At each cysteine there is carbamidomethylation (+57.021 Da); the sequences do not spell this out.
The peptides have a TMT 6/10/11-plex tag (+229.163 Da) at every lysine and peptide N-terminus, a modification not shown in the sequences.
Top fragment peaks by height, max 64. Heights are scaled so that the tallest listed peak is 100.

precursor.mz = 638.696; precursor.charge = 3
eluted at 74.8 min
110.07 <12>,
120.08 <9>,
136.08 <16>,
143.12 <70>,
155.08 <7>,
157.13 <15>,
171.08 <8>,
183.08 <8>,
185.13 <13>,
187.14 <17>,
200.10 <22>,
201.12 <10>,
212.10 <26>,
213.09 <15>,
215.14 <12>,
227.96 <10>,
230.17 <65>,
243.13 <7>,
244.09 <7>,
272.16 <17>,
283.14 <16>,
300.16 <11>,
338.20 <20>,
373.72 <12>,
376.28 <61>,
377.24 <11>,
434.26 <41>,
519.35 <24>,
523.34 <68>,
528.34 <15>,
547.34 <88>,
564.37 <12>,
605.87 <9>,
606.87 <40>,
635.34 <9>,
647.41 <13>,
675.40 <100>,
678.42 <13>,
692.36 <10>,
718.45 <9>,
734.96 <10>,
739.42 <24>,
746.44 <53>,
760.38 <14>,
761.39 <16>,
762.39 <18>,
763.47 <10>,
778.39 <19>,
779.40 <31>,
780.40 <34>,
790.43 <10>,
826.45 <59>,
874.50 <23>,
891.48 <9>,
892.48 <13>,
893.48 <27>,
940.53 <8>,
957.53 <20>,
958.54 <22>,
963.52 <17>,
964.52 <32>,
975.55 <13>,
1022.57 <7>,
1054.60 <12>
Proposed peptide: FGIQAQTISTDFK
Conf.: confident, 99%
Other contenders: n/a
Modifications: only the fixed ones
Formula: C82[13C]8H142N18[15N]2O25
Theoretical neutral mass: 1913.0664 Da
Share of listed intensity explained: 53%
From protein: Proteasome subunit beta type-3 (Prosbeta3, Q9XYN7)
Residues: 28-40
Species: Drosophila melanogaster
Neutral mass: 1913.066 Da
Residues the ladder does not order: T10-D11
Peak assignments:
110.07 <12> [unknown],
120.08 <9> [F immonium],
136.08 <16> [unknown],
143.12 <70> [unknown],
155.08 <7> [unknown],
157.13 <15> [unknown],
171.08 <8> [unknown],
183.08 <8> [unknown],
185.13 <13> [unknown],
187.14 <17> [int. TI-CO],
200.10 <22> [int. QA],
201.12 <10> [int. IS],
212.10 <26> [unknown],
213.09 <15> [unknown],
215.14 <12> [int. TI],
227.96 <10> [unknown],
230.17 <65> [whole tag],
243.13 <7> [unknown],
244.09 <7> [unknown],
272.16 <17> [unknown],
283.14 <16> [unknown],
300.16 <11> [unknown],
338.20 <20> [unknown],
373.72 <12> [unknown],
376.28 <61> [y1],
377.24 <11> [b1],
434.26 <41> [b2],
519.35 <24> [a3],
523.34 <68> [y2],
528.34 <15> [unknown],
547.34 <88> [b3],
564.37 <12> [unknown],
605.87 <9> [unknown],
606.87 <40> [unknown],
635.34 <9> [unknown],
647.41 <13> [a4],
675.40 <100> [b4],
678.42 <13> [unknown],
692.36 <10> [unknown],
718.45 <9> [a5],
734.96 <10> [unknown],
739.42 <24> [y4],
746.44 <53> [b5],
760.38 <14> [unknown],
761.39 <16> [unknown],
762.39 <18> [unknown],
763.47 <10> [unknown],
778.39 <19> [unknown],
779.40 <31> [unknown],
780.40 <34> [unknown],
790.43 <10> [unknown],
826.45 <59> [y5],
874.50 <23> [b6],
891.48 <9> [unknown],
892.48 <13> [unknown],
893.48 <27> [unknown],
940.53 <8> [unknown],
957.53 <20> [b7-H2O],
958.54 <22> [b7-H2O isotope],
963.52 <17> [unknown],
964.52 <32> [unknown],
975.55 <13> [b7],
1022.57 <7> [y7-H2O],
1054.60 <12> [unknown]

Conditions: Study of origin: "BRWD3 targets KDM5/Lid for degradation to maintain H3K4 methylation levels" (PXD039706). Species sampled: Drosophila melanogaster. Proteins were cut into peptides with trypsin. Acquisition: HCD on Orbitrap Fusion.